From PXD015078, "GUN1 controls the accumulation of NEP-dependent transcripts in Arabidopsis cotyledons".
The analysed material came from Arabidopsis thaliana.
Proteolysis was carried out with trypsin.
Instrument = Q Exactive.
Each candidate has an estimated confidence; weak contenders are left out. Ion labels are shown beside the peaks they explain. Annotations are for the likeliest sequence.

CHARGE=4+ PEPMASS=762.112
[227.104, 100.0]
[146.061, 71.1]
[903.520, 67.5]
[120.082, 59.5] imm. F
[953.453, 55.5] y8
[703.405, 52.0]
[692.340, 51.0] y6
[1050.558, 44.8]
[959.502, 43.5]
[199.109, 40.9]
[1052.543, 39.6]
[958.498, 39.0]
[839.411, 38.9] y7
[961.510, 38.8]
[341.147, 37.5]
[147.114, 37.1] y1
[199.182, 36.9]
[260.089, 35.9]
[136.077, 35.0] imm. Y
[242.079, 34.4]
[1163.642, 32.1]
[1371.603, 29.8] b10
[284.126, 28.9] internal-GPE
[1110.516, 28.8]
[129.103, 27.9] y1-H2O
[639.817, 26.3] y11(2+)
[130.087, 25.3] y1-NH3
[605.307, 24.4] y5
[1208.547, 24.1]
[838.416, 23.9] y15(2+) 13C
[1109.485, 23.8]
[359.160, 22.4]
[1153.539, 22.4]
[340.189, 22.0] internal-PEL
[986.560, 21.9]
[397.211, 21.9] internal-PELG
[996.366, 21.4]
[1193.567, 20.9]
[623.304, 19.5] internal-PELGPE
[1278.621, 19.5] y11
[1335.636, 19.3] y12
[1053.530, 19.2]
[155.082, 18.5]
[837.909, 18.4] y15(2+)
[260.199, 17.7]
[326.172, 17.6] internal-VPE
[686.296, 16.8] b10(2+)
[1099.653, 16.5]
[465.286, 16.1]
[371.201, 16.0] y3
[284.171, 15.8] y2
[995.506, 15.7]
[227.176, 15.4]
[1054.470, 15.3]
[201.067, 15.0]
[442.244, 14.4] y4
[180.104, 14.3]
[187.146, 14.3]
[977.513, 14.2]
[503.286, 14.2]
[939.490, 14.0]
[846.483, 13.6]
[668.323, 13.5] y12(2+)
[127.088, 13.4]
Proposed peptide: W(diox)FDTNYHYIVPELGPEVNFSYASHK
Confidence: fair